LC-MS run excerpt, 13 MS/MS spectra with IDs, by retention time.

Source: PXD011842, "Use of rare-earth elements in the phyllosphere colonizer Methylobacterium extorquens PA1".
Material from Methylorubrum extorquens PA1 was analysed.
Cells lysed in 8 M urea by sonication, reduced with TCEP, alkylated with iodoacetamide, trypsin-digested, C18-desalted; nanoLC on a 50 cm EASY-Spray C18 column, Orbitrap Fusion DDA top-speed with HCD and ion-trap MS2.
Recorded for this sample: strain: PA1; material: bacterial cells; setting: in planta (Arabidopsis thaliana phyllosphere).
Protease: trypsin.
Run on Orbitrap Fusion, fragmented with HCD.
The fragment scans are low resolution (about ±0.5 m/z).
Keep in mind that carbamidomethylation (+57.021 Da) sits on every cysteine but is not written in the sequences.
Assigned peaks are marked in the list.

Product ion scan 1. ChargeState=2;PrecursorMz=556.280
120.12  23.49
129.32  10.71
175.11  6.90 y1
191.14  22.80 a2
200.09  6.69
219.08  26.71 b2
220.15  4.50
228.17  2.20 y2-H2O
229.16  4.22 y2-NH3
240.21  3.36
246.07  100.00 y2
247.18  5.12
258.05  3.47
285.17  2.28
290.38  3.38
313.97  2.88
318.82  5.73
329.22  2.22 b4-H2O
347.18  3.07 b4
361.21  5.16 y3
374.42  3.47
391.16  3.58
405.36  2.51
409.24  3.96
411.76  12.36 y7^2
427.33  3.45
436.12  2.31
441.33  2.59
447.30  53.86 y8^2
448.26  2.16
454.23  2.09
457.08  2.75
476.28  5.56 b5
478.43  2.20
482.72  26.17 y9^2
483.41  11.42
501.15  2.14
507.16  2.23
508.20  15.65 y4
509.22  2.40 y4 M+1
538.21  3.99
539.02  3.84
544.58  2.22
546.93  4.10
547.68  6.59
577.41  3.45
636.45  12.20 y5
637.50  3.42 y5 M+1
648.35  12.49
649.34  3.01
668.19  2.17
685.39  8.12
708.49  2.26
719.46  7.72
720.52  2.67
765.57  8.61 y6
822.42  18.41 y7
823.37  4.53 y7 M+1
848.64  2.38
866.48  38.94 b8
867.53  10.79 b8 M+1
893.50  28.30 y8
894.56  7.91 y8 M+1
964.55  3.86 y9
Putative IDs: {"FAAGEKFDAR": 0.99}

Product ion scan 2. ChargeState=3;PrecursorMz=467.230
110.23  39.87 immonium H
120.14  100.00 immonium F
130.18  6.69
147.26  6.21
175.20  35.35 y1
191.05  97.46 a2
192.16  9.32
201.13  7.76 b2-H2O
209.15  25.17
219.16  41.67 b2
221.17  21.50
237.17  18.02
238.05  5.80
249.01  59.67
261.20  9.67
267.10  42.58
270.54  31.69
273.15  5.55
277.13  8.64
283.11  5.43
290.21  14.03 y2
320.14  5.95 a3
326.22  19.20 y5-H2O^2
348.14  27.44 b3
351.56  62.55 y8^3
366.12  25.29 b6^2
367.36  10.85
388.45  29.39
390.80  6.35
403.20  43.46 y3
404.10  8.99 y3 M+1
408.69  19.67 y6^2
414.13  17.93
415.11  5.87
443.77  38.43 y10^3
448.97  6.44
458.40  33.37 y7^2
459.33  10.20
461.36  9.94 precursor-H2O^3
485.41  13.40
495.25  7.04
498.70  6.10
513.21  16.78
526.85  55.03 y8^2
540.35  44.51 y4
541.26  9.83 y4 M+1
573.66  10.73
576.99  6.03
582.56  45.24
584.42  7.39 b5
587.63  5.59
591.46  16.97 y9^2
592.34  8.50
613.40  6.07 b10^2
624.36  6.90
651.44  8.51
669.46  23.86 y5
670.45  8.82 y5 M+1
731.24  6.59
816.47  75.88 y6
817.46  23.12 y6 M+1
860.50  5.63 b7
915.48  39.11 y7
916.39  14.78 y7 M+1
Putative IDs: {"AFEHVFEHLDR": 0.99}

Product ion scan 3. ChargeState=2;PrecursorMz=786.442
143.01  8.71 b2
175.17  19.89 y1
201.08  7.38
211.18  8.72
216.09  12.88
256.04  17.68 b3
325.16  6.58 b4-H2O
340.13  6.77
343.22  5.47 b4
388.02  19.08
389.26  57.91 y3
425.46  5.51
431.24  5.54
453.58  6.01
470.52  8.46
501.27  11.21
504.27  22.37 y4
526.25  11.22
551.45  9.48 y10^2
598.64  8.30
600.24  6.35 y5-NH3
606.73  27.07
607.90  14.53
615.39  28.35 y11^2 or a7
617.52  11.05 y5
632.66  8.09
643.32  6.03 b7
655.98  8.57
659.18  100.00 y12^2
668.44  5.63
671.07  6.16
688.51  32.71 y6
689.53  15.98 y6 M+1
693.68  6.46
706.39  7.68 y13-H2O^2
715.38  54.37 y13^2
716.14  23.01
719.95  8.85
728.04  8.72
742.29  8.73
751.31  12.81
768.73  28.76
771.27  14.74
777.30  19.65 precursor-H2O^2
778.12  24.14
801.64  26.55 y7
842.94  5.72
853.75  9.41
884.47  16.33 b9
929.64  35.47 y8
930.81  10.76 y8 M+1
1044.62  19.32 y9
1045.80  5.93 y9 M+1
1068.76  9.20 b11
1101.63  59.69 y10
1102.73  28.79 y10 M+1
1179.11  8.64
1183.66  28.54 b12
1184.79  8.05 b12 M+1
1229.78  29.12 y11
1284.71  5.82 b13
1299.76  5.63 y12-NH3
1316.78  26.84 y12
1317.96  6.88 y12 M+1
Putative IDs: {"AALSQGDKLAIDTIR": 0.99}

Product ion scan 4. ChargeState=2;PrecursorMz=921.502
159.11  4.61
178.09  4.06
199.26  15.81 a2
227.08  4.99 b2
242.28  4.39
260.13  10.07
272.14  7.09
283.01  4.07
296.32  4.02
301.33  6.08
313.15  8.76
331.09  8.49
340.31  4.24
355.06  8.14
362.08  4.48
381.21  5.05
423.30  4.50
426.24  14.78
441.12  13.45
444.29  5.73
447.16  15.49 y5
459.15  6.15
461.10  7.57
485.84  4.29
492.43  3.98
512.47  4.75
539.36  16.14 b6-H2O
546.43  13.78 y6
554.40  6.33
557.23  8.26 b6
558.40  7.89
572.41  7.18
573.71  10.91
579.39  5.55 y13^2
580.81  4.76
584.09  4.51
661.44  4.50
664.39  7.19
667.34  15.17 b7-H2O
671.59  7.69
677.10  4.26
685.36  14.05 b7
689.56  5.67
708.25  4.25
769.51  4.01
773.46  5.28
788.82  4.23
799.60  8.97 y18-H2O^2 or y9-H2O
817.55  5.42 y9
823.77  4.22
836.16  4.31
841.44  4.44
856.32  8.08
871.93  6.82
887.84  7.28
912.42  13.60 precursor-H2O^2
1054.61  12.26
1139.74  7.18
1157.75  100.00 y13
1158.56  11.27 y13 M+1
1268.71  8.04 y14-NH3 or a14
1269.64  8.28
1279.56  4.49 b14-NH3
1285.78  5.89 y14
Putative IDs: {"LITGTAQPDAGTVAVGGSVK": 0.90}

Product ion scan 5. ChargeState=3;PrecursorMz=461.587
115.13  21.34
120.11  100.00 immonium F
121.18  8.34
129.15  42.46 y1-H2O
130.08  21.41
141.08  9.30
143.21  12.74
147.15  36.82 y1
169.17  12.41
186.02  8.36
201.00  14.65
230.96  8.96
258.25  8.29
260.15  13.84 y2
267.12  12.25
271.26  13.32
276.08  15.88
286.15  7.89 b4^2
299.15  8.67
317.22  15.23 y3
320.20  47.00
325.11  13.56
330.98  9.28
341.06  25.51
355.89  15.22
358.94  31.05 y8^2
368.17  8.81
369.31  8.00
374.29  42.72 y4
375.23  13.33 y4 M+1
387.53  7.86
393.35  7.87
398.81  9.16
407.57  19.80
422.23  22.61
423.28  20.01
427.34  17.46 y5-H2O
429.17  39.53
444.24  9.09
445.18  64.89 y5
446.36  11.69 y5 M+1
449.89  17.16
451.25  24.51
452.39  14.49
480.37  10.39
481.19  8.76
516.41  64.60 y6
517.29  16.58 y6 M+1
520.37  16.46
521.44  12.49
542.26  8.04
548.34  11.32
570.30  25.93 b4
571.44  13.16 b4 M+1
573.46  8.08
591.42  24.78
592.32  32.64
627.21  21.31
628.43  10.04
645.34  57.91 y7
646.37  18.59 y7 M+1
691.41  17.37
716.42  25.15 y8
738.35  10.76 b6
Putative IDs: {"FKFFPAEAAGGLK": 0.99}

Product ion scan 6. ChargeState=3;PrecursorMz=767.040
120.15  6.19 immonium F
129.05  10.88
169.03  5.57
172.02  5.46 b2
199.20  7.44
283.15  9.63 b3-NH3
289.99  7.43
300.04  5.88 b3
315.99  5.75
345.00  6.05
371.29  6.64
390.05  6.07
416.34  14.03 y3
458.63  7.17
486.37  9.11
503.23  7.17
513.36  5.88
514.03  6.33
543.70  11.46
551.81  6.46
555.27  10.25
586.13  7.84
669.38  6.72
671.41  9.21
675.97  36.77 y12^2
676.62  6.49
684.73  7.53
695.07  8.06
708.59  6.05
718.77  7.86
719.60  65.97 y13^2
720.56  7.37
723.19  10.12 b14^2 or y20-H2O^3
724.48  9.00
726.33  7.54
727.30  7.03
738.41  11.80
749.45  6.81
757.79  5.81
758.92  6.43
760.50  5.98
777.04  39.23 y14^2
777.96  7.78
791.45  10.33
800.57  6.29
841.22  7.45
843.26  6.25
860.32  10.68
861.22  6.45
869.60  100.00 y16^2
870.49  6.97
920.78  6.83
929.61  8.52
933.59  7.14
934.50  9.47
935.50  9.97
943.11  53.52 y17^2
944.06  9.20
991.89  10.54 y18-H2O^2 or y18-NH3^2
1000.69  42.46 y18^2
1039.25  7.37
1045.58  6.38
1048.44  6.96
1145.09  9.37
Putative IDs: {"NGQDFGQDSPLDVARPADLQR": 0.99}

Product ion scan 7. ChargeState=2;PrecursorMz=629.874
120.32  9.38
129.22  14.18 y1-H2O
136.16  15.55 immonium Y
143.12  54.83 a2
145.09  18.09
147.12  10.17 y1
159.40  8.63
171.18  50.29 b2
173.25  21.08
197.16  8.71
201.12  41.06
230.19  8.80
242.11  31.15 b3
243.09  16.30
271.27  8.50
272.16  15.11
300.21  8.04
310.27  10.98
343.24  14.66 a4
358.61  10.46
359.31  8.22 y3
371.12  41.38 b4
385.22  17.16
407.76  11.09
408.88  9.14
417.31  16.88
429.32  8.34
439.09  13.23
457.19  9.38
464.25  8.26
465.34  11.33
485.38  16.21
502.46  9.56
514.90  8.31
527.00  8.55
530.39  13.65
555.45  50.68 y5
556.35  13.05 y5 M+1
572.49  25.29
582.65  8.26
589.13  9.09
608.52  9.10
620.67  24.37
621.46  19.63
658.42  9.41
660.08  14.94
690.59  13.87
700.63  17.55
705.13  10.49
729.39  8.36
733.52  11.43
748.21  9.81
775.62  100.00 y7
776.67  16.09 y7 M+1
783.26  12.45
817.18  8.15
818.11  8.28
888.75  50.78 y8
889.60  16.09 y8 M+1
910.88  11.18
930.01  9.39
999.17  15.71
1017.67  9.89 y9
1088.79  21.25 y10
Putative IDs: {"VAAEIGYPVLVK": 0.99}

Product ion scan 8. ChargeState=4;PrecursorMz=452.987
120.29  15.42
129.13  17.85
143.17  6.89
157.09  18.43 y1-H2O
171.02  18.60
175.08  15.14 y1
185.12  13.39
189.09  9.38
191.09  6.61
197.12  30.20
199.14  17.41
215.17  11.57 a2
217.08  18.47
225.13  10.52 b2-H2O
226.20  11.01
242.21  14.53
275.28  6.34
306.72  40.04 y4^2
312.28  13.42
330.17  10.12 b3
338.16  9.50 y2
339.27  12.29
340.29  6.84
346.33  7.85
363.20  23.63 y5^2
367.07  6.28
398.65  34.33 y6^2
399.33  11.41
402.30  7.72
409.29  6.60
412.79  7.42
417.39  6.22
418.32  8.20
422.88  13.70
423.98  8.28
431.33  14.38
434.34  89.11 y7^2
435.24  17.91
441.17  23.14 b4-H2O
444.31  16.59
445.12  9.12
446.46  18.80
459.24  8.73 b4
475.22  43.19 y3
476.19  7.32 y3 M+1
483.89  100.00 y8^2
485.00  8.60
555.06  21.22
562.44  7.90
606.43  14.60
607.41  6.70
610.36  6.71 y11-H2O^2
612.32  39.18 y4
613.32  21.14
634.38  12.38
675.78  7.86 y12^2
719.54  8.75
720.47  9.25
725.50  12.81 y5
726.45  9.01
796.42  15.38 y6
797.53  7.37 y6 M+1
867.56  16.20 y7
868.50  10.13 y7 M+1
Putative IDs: {"ELSELDGVVAAIHHYR": 0.99}

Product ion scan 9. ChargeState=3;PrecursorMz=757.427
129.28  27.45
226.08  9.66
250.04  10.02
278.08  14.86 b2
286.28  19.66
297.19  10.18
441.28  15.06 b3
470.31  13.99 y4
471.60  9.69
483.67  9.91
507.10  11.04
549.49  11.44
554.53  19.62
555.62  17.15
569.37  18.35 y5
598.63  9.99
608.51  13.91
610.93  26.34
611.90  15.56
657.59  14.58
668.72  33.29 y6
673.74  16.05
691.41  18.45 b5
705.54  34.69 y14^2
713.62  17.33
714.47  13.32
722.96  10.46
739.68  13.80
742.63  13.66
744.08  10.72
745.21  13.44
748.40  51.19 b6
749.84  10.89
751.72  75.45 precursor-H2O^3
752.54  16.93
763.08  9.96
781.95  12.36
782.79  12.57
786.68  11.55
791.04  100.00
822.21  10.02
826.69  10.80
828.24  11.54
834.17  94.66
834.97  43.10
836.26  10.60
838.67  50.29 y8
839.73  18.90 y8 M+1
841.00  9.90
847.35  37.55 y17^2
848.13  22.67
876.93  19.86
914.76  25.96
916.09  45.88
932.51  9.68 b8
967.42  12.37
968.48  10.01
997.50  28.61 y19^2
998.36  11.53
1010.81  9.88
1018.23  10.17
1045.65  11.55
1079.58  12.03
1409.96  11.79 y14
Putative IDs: {"NYYHIGIAVGTDKGLVVPVVR": 0.99}

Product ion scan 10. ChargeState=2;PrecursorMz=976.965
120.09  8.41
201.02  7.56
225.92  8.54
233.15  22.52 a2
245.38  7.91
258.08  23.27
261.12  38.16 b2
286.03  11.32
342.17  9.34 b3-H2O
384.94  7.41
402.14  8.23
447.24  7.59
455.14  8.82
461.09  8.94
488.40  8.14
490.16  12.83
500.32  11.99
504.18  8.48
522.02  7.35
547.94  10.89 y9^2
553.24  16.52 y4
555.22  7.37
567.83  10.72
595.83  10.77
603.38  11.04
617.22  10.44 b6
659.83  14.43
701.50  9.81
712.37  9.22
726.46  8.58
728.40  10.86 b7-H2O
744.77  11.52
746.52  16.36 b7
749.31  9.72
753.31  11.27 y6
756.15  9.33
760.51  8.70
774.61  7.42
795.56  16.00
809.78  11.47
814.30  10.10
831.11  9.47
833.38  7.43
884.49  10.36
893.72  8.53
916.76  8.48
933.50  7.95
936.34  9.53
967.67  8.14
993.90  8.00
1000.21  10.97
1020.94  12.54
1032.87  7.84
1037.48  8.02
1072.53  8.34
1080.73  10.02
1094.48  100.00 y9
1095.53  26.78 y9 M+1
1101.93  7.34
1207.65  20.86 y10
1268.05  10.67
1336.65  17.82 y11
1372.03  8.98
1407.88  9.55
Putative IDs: {"FLVEGAELPEDAESYQR": 0.90}

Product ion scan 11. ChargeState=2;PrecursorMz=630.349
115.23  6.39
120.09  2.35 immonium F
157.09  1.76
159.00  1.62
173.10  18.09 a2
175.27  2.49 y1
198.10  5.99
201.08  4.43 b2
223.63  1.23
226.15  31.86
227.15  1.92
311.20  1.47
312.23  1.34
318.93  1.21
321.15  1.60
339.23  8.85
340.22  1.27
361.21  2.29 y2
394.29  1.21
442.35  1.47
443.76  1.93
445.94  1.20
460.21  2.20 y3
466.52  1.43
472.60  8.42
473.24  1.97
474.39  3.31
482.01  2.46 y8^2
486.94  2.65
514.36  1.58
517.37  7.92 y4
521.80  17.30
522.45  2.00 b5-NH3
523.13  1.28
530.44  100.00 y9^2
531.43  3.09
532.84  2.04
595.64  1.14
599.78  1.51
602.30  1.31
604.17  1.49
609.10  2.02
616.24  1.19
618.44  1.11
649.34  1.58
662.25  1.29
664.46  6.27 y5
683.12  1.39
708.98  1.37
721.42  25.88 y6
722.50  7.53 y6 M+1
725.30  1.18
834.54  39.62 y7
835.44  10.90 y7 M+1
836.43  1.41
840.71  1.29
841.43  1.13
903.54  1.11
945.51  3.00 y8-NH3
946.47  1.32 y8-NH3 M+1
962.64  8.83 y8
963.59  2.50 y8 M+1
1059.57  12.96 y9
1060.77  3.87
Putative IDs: {"SIPQLGFGVWR": 0.99}

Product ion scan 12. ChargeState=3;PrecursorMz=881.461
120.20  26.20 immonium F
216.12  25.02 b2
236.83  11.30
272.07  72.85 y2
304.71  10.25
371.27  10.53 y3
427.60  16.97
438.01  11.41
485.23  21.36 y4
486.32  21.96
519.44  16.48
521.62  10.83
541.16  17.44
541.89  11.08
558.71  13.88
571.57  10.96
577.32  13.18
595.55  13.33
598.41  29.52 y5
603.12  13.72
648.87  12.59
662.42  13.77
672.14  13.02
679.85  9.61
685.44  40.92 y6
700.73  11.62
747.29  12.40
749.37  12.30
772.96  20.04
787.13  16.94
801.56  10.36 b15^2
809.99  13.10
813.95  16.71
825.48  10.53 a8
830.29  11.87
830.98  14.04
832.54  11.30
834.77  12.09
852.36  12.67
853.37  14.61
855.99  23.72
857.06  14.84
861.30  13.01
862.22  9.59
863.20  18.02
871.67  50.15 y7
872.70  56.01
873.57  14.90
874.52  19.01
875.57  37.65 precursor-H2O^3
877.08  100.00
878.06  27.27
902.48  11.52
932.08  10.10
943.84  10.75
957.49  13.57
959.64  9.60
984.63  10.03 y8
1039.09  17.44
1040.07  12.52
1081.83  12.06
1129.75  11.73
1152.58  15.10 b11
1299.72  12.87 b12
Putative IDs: {"TNARPLAELDAFSQSGLWSINVPR": 0.99}

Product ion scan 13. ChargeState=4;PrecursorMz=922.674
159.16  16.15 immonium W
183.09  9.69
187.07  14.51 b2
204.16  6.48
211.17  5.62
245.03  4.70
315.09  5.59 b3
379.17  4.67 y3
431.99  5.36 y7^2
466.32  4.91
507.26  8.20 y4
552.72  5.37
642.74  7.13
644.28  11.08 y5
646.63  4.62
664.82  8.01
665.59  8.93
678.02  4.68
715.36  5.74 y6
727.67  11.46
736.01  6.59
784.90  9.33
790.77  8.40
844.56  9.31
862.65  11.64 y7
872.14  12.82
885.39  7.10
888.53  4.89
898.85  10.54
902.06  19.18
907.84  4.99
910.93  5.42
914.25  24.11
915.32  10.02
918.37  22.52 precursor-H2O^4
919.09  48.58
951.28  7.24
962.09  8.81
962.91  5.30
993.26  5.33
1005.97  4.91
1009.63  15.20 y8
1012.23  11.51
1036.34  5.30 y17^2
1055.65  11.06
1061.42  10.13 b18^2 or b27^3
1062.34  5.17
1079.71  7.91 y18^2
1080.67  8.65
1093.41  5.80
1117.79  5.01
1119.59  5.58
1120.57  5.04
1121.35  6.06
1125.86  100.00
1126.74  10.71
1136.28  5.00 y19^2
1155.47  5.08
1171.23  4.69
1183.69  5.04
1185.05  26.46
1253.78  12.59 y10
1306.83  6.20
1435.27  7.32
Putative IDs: {"DAQPIMFHHGWPLSSDDWDAQMLFFAHQGFR": 0.90}